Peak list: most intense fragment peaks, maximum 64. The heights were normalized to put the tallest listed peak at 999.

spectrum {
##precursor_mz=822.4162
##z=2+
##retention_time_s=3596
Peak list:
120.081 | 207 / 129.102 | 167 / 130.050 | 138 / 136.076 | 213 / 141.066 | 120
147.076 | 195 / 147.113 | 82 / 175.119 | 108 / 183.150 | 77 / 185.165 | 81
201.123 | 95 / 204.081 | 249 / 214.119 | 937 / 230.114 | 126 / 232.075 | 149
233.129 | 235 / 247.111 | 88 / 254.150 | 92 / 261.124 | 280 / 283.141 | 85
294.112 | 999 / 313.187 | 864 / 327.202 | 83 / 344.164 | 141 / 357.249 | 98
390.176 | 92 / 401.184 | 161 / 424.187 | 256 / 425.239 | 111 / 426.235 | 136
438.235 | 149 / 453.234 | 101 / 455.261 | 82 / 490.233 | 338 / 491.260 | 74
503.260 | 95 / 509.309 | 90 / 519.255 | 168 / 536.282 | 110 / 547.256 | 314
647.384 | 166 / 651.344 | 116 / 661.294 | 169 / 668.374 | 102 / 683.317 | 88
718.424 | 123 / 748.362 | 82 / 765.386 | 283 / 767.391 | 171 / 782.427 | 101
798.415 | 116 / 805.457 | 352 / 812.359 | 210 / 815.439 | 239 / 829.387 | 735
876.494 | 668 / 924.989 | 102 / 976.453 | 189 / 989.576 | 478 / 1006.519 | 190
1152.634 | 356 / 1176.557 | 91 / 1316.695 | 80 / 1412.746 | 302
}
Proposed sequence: C(+57.02)APYYLASAPVLYR [0.99]
Modified residues: carbamidomethylation on C1
Elemental formula: C77H114N18O20S
Calculated mass: 1642.8177 Da
Mass error: +0.1 ppm
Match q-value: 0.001
Neutral mass: 1642.818 Da
Order not shown by the fragments: C1-A2, P3-Y4, P10-Y13
Ion assignments: immonium Y at 136.08; y1 at 175.12; a2 at 204.08; internal ASA at 230.11; b2 at 232.08; internal PYY at 424.19; y5 at 647.38; y6 at 718.42; y7 at 805.46; y8 at 876.49; y9 at 989.58; y10 at 1152.63; y12 at 1412.75

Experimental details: Derived from Actinia fragacea. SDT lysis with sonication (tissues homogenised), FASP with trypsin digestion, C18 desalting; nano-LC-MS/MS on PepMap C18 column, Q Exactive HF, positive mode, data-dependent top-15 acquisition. Sample conditions: extract: SDT buffer protein extract, trypsin digest. Proteolysis was carried out with trypsin. Fragmentation by HCD; spectra measured on Q Exactive HF.